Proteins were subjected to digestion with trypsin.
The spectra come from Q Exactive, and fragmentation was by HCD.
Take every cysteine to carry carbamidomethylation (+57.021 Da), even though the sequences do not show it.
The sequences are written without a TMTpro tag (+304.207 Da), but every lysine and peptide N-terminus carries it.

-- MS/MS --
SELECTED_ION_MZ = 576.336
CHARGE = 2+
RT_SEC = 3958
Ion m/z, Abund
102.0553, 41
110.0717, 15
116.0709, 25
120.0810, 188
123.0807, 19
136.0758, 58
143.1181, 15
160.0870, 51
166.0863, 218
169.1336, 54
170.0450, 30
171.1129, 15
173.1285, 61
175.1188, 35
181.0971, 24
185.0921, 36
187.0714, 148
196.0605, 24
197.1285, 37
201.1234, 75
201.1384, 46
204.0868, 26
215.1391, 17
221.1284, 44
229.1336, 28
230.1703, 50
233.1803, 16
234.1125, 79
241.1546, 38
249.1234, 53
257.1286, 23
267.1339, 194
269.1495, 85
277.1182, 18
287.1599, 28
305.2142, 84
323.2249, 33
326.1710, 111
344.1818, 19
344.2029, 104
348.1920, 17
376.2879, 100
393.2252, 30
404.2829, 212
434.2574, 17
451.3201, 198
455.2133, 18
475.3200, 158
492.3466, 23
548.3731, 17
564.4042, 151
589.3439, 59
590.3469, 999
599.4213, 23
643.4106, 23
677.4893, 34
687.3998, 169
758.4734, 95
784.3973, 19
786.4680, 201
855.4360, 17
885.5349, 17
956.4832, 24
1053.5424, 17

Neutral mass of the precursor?
Mass (neutral) 1150.657 Da, computed as (m/z − 1.00728) × 2.

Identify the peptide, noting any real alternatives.
1. VADPVVTF, confident

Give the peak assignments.
| m/z | ion |
|---|---|
| 120.0810 | Imm-F |
| 166.0863 | y1 |
| 169.1336 | PV-CO internal |
| 173.1285 | VT-CO internal |
| 187.0714 | AD internal |
| 197.1285 | PV internal |
| 201.1234 | VT internal |
| 249.1234 | y2-H2O |
| 267.1339 | y2 |
| 305.2142 | intact tag |
| 348.1920 | y3-H2O |
| 376.2879 | a1 |
| 404.2829 | b1 |
| 475.3200 | b2 |
| 590.3469 | b3 |
| 687.3998 | b4 |
| 758.4734 | a5 |
| 786.4680 | b5 |
| 885.5349 | b6 |

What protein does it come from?
116 kDa U5 small nuclear ribonucleoprotein component (EFTUD2, Q15029), residues 655 to 662.

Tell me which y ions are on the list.
y1 and y2.

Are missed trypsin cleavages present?
No site was missed.